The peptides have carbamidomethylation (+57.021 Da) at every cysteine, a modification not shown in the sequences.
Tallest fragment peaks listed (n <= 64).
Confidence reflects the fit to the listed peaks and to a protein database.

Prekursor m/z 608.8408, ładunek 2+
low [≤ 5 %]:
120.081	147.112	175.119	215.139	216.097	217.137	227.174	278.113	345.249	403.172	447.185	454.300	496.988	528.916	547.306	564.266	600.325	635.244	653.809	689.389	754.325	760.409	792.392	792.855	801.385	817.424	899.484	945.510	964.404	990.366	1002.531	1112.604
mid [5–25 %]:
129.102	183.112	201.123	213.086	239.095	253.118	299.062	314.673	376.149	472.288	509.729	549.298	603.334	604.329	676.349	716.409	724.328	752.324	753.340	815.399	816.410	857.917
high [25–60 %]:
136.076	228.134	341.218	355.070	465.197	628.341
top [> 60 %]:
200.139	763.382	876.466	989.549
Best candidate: NILLSESDVVK (0.99)
Molecular formula: C53H93N13O19
Calculated monoisotopic mass: 1215.6711 Da
Intensity explained: 49%
Bond coverage: 7 of 10
Protein match: Vascular endothelial growth factor receptor 3 (FLT4, P35916)
Location: 1042-1052
Species: Homo sapiens
Neutral mass: 1215.667 Da
Residues whose order the peaks leave open: N1-I2, S7-D8
Fragment matches: y1-H2O 129.102, y1 147.112, int(LS-H2O) 183.112, a2 200.139, int(LS) 201.123, int(IL) 227.174, b2 228.134, b3 341.218, y3 345.249, b4 454.300, y5 547.306, p-NH3++ 600.325, y6 676.349, y7 763.382, y8 876.466, y9 989.549

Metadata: Biological source: Homo sapiens. Protease for the digest: trypsin. Peptides were fragmented with HCD.